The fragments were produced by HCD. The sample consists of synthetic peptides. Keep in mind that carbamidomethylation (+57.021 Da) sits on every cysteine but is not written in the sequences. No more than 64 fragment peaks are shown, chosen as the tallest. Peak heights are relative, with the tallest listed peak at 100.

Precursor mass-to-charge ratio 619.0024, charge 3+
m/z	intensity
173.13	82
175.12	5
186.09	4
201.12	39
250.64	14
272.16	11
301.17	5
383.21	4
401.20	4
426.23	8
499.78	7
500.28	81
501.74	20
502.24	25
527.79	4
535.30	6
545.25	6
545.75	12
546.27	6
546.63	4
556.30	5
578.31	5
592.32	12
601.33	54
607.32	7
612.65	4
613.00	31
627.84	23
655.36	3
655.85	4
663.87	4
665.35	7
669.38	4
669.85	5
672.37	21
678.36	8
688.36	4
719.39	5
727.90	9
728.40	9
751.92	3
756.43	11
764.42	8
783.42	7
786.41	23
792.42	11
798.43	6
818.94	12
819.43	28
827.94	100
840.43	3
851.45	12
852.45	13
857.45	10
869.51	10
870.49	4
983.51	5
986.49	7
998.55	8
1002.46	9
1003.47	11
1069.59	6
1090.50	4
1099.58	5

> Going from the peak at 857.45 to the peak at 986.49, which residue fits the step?
The spacing comes out at 129.04. That corresponds to glutamate (E), residue mass 129.04.

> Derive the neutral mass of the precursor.
It comes to 1853.985 Da, via (m/z − 1.00728) × 3.

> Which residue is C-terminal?
R (arginine).

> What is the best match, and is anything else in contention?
{"SIAEQKVLEANATPLDR": "secure"}

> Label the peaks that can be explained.
a(2) 173.13
y(1) 175.12
int. AN 186.09
b(2) 201.12
y(4)++ 250.64
b(3) 272.16
y(5)++ 301.17
b(4) 401.20
b(9)++ 499.78
y(4) 500.28
b(10)++ 535.30
b(11)++ 592.32
y(5) 601.33
precursor-H2O+++ 613.00
b(12)++ 627.84
y(12)-NH3++ 655.36
y(12)++ 663.87
b(13)-NH3++ 669.85
y(6) 672.37
b(13)++ 678.36
y(13)-NH3++ 719.39
y(13)++ 727.90
b(7) 756.43
y(7) 786.41
y(14)++ 792.42
y(15)-H2O++ 818.94
y(15)-NH3++ 819.43
y(15)++ 827.94
y(8)-NH3 840.43
y(8) 857.45
b(8) 869.51
y(9) 986.49
b(9) 998.55
b(10) 1069.59
y(10) 1099.58

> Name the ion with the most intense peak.
The peak at m/z 827.94 is y(15)++: the last 15 residues (AEQKVLEANATPLDR), charge 2+.

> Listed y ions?
y1, y4, y5, y6, y7, y8, y9, y10, y12, y13, y14 and y15.